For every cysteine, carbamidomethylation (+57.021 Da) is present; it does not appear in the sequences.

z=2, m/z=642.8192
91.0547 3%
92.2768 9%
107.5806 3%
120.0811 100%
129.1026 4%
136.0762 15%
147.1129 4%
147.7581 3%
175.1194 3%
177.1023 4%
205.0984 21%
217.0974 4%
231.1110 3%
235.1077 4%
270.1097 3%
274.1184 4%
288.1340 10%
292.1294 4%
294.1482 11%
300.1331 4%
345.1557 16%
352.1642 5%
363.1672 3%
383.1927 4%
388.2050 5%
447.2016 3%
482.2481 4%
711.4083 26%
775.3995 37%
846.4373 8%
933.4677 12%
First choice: FGFSAPGDIVM[Oxidation]K
Conf.: near certain
Also possible: none
PTMs: oxidation on M11
Chemical formula: C59H89N13O17S
Calculated mass: 1283.6220 Da
Error: +1.4 ppm
Matched intensity: 70%
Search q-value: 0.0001
Residues whose order the peaks leave open: F1-G2, P6-V10
Peak assignments: {"F immonium": 120.0811, "y1-H2O": 129.1026, "y1": 147.1129, "a2": 177.1023, "b2": 205.0984, "internal FS-H2O": 217.0974, "internal FS": 235.1077, "internal PGD": 270.1097, "internal GFS-H2O": 274.1184, "internal GFS": 292.1294, "y2": 294.1482, "b3": 352.1642, "internal GFSA": 363.1672, "internal PGDI": 383.1927, "y7++": 388.2050, "y7": 775.3995, "y8": 846.4373, "y9": 933.4677}

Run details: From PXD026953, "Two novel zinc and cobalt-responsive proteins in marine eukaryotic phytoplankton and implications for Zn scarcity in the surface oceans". Conditions of this sample: organism: Thalassiosira pseudonana; strain: CCMP1335; material: whole cells; treatment: zinc added (no cobalt); time: log phase; medium: EDTA-buffered trace metal seawater medium. The protein sample was treated with trypsin for digestion. Measurements were performed with Q Exactive as the instrument.